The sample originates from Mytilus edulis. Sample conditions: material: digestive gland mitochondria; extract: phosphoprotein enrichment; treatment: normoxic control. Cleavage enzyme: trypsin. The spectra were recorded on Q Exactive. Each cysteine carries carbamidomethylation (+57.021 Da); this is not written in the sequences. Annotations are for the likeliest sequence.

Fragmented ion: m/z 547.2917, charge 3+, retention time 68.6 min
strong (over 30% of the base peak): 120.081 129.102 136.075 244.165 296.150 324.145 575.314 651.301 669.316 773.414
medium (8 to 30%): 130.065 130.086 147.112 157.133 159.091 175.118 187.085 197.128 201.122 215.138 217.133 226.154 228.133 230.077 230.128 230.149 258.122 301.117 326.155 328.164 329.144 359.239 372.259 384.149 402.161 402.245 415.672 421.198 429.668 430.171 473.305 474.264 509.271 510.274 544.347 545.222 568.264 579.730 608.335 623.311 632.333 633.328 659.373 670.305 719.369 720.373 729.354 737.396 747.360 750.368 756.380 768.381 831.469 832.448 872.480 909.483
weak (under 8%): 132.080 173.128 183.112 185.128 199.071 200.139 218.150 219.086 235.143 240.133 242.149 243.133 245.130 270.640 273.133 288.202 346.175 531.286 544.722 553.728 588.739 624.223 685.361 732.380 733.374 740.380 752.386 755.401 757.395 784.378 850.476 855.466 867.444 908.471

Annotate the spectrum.
147.112 y1+, 244.165 y2+, 372.259 y3+, 473.305 y4+, 544.347 y5+, 659.373 y6+, 773.414 y7+, 872.480 y8+, 324.145 b2+, 421.198 b3+, 568.264 b4+, 669.316 b5+, 768.381 b6+, 867.444 b7+, 129.102 y1-H2O+, 130.086 y1-NH3+, 226.154 y2-H2O+, 755.401 y7-H2O+, 756.380 y7-NH3+, 651.301 b5-H2O+, 326.155 b5-H2O++, 750.368 b6-H2O+, 296.150 a2+, 173.128 int. TV-CO, 183.112 int. TV-H2O, 201.122 int. TV, 217.133 int. PF-CO, 230.077 int. ND, 230.149 int. TK, 245.130 int. PF, 328.164 int. PFT-H2O, 329.144 int. VND, 346.175 int. PFT, 402.161 int. NDAT, 120.081 imm F, 159.091 imm W

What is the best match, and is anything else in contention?
  HWPFTVVNDATKPK: confident, 99%

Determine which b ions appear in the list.
b2, b3, b4, b5, b6 and b7.

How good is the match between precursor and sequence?
With a calculated m/z of 547.2912, the error comes to +0.9 ppm.